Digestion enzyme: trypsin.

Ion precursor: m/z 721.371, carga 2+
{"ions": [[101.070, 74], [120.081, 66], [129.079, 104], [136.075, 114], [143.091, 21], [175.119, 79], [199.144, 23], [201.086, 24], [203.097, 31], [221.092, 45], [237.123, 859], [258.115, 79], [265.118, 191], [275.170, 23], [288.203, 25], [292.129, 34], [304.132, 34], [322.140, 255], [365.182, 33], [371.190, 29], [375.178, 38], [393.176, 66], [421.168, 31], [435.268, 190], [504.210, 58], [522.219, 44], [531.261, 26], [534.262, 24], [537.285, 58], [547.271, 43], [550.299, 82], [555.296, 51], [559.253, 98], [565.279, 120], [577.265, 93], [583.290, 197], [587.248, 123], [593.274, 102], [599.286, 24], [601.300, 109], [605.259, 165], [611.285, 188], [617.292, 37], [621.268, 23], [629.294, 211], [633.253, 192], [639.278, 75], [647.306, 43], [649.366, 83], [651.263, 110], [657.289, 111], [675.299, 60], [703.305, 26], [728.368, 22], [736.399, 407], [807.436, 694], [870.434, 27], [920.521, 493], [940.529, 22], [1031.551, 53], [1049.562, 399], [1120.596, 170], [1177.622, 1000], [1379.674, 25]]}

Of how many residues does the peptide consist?
13 residues in total.

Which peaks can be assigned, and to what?
* 175.119 = y1
* 288.203 = y2
* 435.268 = y3
* 550.299 = y4
* 649.366 = y5
* 736.399 = y6
* 807.436 = y7
* 920.521 = y8
* 1049.562 = y9
* 1120.596 = y10
* 1177.622 = y11
* 265.118 = b2
* 322.140 = b3
* 393.176 = b4
* 522.219 = b5
* 1031.551 = y9-H2O
* 304.132 = b3-H2O
* 504.210 = b5-H2O
* 617.292 = b6-H2O
* 237.123 = a2
* 365.182 = a4
* 201.086 = internal AE
* 221.092 = internal YG
* 292.129 = internal YGA
* 371.190 = internal GAEL
* 421.168 = internal YGAE
* 120.081 = imm F
* 136.075 = imm Y

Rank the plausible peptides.
1. TYGAELASVDFLR (99%)

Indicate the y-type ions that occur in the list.
y1, y2, y3, y4, y5, y6, y7, y8, y9, y10 and y11.

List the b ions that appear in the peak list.
b2, b3, b4 and b5.

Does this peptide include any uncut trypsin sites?
None were missed.